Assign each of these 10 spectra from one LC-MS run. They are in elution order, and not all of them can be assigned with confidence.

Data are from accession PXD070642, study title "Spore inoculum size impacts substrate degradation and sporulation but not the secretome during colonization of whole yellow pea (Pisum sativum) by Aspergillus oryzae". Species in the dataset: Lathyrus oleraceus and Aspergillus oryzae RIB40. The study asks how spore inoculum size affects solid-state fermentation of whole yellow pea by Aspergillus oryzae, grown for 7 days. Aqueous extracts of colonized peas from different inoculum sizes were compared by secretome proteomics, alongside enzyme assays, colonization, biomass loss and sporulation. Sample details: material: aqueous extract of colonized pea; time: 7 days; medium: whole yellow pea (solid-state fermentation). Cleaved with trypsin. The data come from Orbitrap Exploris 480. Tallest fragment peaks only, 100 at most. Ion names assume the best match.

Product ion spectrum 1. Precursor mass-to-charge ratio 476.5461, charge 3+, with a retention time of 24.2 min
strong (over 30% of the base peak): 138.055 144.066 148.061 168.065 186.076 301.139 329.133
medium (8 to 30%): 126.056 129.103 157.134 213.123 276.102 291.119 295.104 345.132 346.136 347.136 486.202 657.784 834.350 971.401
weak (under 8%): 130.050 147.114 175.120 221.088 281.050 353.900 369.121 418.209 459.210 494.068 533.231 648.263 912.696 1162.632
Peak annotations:
mz,ion
175.120,y1
418.209,y3
533.231,y4
648.263,y5
834.350,y6
971.401,y7
486.202,y7^2
657.784,y11^2
157.134,a2
Peptide matches:
  LANSAHWDDENR (confidence 0.90)
PTMs: none; Precursor mass error: -4.3 ppm; Matched intensity: 12%; Protein match: DNA, SC102 (AO090102000538, Q2UA55); Precursor neutral mass: 1426.616 Da

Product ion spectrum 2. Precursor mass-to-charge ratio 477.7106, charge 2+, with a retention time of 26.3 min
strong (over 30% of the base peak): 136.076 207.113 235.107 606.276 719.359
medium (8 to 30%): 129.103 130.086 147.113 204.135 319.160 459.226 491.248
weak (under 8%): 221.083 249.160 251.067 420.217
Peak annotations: none
Peptide matches: no reliable match
Precursor neutral mass: 953.407 Da

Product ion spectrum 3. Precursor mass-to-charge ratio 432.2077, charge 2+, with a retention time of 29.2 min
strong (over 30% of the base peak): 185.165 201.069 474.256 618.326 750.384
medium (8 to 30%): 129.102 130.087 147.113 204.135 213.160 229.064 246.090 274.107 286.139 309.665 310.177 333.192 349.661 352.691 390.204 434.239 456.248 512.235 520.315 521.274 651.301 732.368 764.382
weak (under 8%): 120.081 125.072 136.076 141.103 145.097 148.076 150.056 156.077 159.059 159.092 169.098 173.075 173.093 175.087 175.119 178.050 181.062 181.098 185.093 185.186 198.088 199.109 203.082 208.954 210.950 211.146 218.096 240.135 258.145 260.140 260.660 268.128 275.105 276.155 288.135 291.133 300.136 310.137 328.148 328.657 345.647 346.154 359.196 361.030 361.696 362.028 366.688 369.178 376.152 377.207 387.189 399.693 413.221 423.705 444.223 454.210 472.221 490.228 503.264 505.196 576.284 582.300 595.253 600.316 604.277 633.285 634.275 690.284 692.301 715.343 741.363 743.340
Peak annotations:
mz,ion
147.113,y1
333.192,y2
434.239,y3
521.274,y4
618.326,y5
309.665,y5^2
732.368,y6
366.688,y6^2
246.090,b2
129.102,y1-H2O
130.087,y1-NH3
503.264,y4-H2O
600.316,y5-H2O
715.343,y6-NH3
229.064,b2-NH3
218.096,a2
268.128,internal-PST-H2O
286.139,internal-PST
472.221,internal-PSTW
159.092,immonium W
Peptide matches:
  MNPSTWK (confidence 0.95)
PTMs: none; Precursor mass error: +0.1 ppm; Matched intensity: 36%; Protein match: DNA, SC001 (AO090001000617, Q2UMU8); Precursor neutral mass: 862.401 Da

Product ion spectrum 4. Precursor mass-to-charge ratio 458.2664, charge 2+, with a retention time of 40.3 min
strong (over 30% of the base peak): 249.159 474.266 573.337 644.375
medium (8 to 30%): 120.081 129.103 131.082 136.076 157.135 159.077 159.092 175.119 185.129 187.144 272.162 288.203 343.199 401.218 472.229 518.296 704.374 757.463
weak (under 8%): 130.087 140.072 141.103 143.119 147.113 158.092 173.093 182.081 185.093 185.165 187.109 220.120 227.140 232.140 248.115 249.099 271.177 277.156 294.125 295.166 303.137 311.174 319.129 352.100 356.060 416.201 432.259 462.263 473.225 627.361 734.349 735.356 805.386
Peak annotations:
mz,ion
175.119,y1
288.203,y2
474.266,y4
573.337,y5
644.375,y6
757.463,y7
159.077,b2
272.162,b3
343.199,b4
158.092,y1-NH3
271.177,y2-NH3
131.082,a2
157.135,internal-AI-CO
185.129,internal-AI
Peptide matches:
  SAIAVGELR (confidence 0.95)
PTMs: none; Precursor mass error: -0.3 ppm; Matched intensity: 52%; Protein match: DNA, SC009 (AO090009000539, Q2UTY5); Precursor neutral mass: 914.518 Da

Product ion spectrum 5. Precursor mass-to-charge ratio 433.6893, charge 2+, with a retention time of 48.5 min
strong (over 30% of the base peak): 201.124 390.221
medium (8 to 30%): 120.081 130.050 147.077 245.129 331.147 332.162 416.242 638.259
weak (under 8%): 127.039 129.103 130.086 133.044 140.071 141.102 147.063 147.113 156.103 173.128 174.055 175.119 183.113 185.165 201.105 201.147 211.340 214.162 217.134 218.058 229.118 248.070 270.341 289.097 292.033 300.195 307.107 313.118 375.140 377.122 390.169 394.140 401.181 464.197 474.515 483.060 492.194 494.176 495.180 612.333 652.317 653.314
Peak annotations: none
Peptide matches: no confident match
Precursor neutral mass: 865.364 Da

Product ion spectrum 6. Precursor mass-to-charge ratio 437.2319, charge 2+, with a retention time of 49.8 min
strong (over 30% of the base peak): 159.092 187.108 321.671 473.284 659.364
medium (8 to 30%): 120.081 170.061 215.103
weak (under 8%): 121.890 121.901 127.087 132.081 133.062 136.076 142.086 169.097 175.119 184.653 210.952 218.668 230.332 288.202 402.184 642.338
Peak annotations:
mz,ion
175.119,y1
288.202,y2
473.284,y4
659.364,y5
215.103,b2
642.338,y5-NH3
321.671,y5-NH3^2
187.108,a2
159.092,immonium W
Peptide matches:
  DVWGQLR (confidence 0.55)
Precursor neutral mass: 872.449 Da

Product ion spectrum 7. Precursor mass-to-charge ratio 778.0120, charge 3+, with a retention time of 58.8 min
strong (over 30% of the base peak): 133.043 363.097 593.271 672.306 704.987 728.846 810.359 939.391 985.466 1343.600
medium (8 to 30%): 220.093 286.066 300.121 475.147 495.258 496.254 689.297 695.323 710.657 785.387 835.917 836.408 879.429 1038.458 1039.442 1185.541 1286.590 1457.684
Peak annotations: none
Peptide matches: no confident match
Precursor neutral mass: 2331.014 Da

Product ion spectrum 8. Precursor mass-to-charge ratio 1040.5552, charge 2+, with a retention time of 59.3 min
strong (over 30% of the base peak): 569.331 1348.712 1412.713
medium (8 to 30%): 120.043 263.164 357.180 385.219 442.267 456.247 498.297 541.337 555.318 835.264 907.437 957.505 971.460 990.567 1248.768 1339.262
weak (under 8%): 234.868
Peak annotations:
mz,ion
442.267,y4
957.505,y9
1412.713,y14
498.297,b5
569.331,b6
1348.712,y14-CH4SO
541.337,a6
357.180,internal-LGDA
Peptide matches:
  LVLGDAVPESAAPM[Oxidation]GLTPPTK (confidence 0.90)
PTMs: oxidation on M14; Precursor mass error: +1.8 ppm; Matched intensity: 63%; Protein match: Peptide hydrolase (AO090012000110, Q2UDM9); Precursor neutral mass: 2079.096 Da

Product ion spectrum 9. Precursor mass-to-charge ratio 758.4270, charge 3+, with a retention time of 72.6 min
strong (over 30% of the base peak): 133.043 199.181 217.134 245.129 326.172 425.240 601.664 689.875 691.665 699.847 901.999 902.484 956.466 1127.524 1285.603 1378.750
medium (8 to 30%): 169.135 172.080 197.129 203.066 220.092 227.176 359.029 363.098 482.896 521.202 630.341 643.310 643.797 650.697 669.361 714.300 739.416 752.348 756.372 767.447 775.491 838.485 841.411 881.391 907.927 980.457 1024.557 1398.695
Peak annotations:
mz,ion
767.447,y6
838.485,y7
1378.750,y12
689.875,y12^2
739.416,y13^2
901.999,y16^2
227.176,b2
199.181,a2
326.172,internal-PVE
425.240,internal-PVEV
669.361,internal-PFPVEV
Peptide matches:
  IIPFPVEVPSQEVAQTHILR (confidence 0.90)
PTMs: none; Precursor mass error: +0.5 ppm; Matched intensity: 32%; Protein match: DNA, SC166 (AO090166000081, Q2U9N3); Precursor neutral mass: 2272.259 Da
Probable second peptide in the scan: SDC[Carbamidomethyl]PDSTLLGTFVENHDNPR (3+, m/z 758.67): b2 203.066, b3 363.098, y6 752.348, y7 881.391, y8 980.457, y9 1127.524

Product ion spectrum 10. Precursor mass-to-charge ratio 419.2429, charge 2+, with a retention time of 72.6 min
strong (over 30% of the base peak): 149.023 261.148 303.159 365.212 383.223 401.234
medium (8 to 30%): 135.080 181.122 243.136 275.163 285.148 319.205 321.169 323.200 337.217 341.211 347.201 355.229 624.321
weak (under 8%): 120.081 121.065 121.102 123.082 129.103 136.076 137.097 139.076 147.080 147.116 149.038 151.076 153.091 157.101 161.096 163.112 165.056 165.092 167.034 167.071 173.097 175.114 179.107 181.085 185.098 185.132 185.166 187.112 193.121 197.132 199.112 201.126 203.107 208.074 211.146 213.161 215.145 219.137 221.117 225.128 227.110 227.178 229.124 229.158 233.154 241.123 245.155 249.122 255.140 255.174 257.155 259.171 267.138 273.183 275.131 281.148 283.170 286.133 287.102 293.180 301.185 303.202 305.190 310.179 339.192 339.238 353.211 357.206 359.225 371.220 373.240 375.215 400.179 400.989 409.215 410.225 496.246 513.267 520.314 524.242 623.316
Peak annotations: none
Peptide matches: not identified
Precursor neutral mass: 836.471 Da